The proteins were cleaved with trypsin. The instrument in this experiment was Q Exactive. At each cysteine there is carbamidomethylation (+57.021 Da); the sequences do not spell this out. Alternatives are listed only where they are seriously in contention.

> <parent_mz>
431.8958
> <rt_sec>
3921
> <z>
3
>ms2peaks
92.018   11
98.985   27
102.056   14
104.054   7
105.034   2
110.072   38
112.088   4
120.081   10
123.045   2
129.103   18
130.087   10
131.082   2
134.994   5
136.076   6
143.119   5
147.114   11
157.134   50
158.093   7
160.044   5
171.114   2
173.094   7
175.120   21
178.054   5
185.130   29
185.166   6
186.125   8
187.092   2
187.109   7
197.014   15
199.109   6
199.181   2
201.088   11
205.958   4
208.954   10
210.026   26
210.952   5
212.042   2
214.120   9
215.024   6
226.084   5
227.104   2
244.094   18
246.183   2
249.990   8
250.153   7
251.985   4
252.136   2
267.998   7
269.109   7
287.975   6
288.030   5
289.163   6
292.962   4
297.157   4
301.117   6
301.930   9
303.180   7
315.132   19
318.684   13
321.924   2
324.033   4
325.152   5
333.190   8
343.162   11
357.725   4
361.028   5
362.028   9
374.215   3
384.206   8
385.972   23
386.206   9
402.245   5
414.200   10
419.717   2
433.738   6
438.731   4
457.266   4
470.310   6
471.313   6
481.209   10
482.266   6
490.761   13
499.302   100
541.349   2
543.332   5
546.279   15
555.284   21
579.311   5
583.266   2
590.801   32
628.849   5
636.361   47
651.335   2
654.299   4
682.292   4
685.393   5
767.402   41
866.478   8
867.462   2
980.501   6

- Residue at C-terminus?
  Arginine, R.

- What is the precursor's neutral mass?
  Neutral mass = 3 × (m/z − 1.00728) = 1292.666 Da.

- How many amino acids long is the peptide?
  Peptide length = 11 residues.

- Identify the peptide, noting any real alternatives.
  LAENVMHPLNR (confidence 99%)

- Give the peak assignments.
  m/z 499.302: y4
m/z 157.134: a2
m/z 636.361: y5
m/z 767.402: y6
m/z 110.072: immonium H
m/z 590.801: y10^2+
m/z 185.130: b2
m/z 555.284: y9^2+
m/z 175.120: y1
m/z 315.132: internal AEN
m/z 244.094: internal EN
m/z 546.279: y9-H2O^2+
m/z 102.056: immonium E
m/z 318.684: y5^2+
m/z 490.761: y8^2+
m/z 343.162: internal ENV
m/z 201.088: internal AE
m/z 414.200: internal AENV
m/z 214.120: internal NV
m/z 384.206: y6^2+
m/z 186.125: internal NV-CO
m/z 866.478: y7
m/z 173.094: internal AE-CO
m/z 104.054: immonium M
m/z 269.109: internal MH
m/z 158.093: y1-NH3
m/z 250.153: y4^2+
m/z 289.163: y2
m/z 433.738: y7^2+
m/z 325.152: internal ENV-H2O
m/z 226.084: internal EN-H2O
m/z 402.245: y3
m/z 112.088: immonium R-NH3

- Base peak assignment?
  The ion at m/z 499.302 is y4, corresponding to the last 4 residues (PLNR), charge 1+.